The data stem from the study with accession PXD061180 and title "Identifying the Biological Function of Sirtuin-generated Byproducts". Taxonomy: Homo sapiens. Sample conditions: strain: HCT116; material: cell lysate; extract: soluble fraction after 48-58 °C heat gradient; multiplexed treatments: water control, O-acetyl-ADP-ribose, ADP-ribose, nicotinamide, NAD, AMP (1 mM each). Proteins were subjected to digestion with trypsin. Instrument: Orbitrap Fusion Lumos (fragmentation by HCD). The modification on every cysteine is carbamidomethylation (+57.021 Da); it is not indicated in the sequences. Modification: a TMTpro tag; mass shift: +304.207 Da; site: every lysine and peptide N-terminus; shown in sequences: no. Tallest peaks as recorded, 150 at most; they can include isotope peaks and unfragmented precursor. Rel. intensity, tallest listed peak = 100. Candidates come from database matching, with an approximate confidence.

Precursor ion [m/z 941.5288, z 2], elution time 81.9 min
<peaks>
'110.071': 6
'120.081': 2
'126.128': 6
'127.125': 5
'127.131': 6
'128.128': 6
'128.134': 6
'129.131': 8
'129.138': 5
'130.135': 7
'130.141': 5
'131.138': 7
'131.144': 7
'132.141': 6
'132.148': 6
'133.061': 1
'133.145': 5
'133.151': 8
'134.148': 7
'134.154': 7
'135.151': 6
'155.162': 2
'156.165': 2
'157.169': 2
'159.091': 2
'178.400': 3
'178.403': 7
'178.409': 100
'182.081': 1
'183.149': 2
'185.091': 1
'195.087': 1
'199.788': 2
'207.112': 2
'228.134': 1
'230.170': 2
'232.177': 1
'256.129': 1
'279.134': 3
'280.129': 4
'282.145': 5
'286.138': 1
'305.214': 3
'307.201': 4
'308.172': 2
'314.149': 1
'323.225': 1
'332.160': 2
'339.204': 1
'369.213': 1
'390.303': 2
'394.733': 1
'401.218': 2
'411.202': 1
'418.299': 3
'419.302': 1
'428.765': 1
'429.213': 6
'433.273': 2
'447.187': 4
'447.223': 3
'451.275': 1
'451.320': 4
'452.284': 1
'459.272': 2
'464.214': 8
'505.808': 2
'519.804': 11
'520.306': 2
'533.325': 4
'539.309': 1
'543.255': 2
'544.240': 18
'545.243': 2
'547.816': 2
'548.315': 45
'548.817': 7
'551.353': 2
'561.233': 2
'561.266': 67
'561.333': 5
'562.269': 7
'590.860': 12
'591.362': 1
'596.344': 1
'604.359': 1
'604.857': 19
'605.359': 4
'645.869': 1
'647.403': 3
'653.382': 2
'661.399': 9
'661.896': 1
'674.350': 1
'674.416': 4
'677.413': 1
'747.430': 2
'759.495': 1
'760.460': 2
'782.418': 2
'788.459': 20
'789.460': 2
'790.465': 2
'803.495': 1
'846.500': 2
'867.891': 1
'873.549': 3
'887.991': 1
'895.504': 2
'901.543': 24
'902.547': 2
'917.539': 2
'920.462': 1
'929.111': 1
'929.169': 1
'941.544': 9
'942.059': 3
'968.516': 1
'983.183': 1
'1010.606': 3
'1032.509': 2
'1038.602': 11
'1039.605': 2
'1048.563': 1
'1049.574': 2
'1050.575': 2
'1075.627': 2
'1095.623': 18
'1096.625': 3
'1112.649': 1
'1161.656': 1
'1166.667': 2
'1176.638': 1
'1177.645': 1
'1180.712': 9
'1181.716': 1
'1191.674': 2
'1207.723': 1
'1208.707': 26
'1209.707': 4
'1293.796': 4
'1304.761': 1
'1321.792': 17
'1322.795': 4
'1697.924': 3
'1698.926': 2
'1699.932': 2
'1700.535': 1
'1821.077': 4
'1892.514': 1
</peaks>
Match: QQLNIHGLLPPSFN
Confidence in the match: almost certain
Next best: none found
Chemical formula: C80[13C]7H137N21[15N]2O23 | Precursor mass error: -0.1 ppm | Intensity explained: 65% | Protein's organism: Homo sapiens | Observed mass: 1881.043 Da | Termini: one end was not made by the enzyme | Residues whose order the peaks leave open: P11-S12, F13-N14
Annotation: imm H at 110.071, imm F at 120.081, tag reporter at 126.128, tag reporter at 127.125, tag reporter at 127.131, tag reporter at 128.128, tag reporter at 128.134, tag reporter at 129.131, tag reporter at 129.138, tag reporter at 130.135, tag reporter at 130.141, tag reporter at 131.138, tag reporter at 131.144, tag reporter at 132.141, tag reporter at 132.148, tag reporter at 133.145, tag reporter at 133.151, tag reporter at 134.148, tag reporter at 134.154, tag reporter at 135.151, int. PS at 185.091, int. HG at 195.087, int. LN at 228.134, y2 at 280.129, int. PPS at 282.145, tag ion at 305.214, int. IHG at 308.172, int. PSF-18 at 314.149, int. PSF at 332.160, int. PPSF at 429.213, b1 at 433.273, y4-17 at 447.187, y4 at 464.214, b7-18^2 at 539.309, y5-18 at 543.255, y5-17 at 544.240, y5-17 isotope at 545.243, b7^2 at 548.315, b7^2 isotope at 548.817, y5 at 561.266, b2 at 561.333, y5 isotope at 562.269, b8-17^2 at 596.344, b8^2 at 604.857, b8^2 isotope at 605.359, b9^2 at 661.399, b9^2 isotope at 661.896, y6 at 674.350, b3 at 674.416, a4 at 760.460, b4 at 788.459, b4 isotope at 789.460, b4 2nd isotope at 790.465, a5 at 873.549, b5 at 901.543, b5 isotope at 902.547, a6 at 1010.606, b6 at 1038.602, b6 isotope at 1039.605, b7 at 1095.623, b7 isotope at 1096.625, a8 at 1180.712, a8 isotope at 1181.716, b8-17 at 1191.674, b8 at 1208.707, b8 isotope at 1209.707, a9 at 1293.796, b9-17 at 1304.761, b9 at 1321.792, b9 isotope at 1322.795